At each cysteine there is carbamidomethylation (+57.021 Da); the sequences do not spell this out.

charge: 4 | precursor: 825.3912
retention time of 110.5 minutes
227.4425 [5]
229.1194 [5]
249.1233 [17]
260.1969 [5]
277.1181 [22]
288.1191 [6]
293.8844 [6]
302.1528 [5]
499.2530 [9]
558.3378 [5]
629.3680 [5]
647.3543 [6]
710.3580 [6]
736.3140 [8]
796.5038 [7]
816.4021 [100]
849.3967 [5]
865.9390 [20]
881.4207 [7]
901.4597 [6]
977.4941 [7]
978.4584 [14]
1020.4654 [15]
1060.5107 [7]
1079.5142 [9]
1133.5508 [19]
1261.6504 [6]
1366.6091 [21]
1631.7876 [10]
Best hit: FEGSLSDLETTGEMAVPDGTKIEEDMNAALK
Probability: 90%
Competing matches: none found
Formula: C139H224N34O54S2
Explained intensity: 80%
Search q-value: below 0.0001
Protein: DUF2125 domain-containing protein (Pden_2686, A1B5H9)
Neutral mass: 3297.536 Da
Order not shown by the fragments: F1-E2, G3-D7, E9-E13, P17-D18, G19-T20, E23-D25, M26-A29, L30-K31
What each peak is: int(DL) at 229.1194 | a2 at 249.1233 | y2 at 260.1969 | b2 at 277.1181 | int(TGE) at 288.1191 | int(MAV) at 302.1528 | int(PDGTK) at 499.2530 | y6 at 647.3543 | y13^2+ at 710.3580 | b7 at 736.3140 | y15^2+ at 816.4021 | b8 at 849.3967 | y16^2+ at 865.9390 | y17^2+ at 901.4597 | y9 at 1020.4654 | y10 at 1133.5508 | y11 at 1261.6504 | b13 at 1366.6091 | y15 at 1631.7876

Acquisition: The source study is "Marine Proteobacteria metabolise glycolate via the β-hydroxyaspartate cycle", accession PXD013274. The material is from Paracoccus denitrificans PD1222. The study asks how marine Proteobacteria assimilate glyoxylate derived from glycolate, and proposes the β-hydroxyaspartate cycle. The proteome of Paracoccus denitrificans grown on glycolate was compared with growth on succinate, with four replicate cultures per carbon source. Cleaved with trypsin. Instrument | Q Exactive.